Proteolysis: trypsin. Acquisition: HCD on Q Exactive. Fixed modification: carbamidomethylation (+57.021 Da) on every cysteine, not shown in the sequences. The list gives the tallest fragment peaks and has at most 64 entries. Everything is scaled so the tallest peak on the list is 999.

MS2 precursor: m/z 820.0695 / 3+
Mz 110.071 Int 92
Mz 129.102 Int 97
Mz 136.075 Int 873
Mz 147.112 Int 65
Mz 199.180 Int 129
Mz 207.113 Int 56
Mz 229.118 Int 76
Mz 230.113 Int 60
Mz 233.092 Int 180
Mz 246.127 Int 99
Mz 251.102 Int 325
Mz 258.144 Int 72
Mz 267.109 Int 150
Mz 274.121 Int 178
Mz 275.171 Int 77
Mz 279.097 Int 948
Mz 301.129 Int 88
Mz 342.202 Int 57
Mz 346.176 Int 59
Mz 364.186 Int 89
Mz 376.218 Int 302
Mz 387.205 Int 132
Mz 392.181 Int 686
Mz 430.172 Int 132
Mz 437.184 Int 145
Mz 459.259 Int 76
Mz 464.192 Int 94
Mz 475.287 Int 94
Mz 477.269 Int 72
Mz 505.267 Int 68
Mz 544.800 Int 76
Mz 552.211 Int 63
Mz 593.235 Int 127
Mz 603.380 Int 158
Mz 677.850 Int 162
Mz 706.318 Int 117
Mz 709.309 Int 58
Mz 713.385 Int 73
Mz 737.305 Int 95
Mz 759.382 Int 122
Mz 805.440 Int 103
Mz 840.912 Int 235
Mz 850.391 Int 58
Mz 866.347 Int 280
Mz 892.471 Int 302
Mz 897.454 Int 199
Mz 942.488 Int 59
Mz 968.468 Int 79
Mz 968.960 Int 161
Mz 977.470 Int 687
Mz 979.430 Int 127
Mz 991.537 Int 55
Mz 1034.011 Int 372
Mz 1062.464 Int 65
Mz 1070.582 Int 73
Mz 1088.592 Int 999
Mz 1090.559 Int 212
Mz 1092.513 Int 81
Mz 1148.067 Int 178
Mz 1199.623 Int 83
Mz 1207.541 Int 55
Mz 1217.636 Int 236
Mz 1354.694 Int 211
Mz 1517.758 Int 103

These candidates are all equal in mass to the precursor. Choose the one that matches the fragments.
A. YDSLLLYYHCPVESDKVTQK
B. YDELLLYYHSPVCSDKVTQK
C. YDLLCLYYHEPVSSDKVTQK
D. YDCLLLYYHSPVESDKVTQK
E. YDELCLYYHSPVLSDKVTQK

Option C.

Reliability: almost certain
Peak annotations: 147.112 = y1, 275.171 = y2, 376.218 = y3, 475.287 = y4, 603.380 = y5, 805.440 = y7, 892.471 = y8, 991.537 = y9, 1088.592 = y10, 544.800 = y10++, 1217.636 = y11, 1354.694 = y12, 677.850 = y12++, 1517.758 = y13, 759.382 = y13++, 840.912 = y14++, 897.454 = y15++, 977.470 = y16++, 1034.011 = y17++, 1090.559 = y18++, 1148.067 = y19++, 279.097 = b2, 392.181 = b3, 505.267 = b4, 1092.513 = b18++, 129.102 = y1-H2O, 258.144 = y2-NH3, 1070.582 = y10-H2O, 1199.623 = y11-H2O, 968.468 = y16-H2O++, 968.960 = y16-NH3++, 251.102 = a2, 364.186 = a3, 477.269 = a4, 229.118 = internal DL, 230.113 = internal TQ, 246.127 = internal LC-CO, 267.109 = internal HE, 274.121 = internal LC, 301.129 = internal YH, 342.202 = internal DLL, 387.205 = internal LLC, 430.172 = internal YHE, 437.184 = internal CLY, 464.192 = internal YYH, 593.235 = internal YYHE, 110.071 = H immonium, 136.075 = Y immonium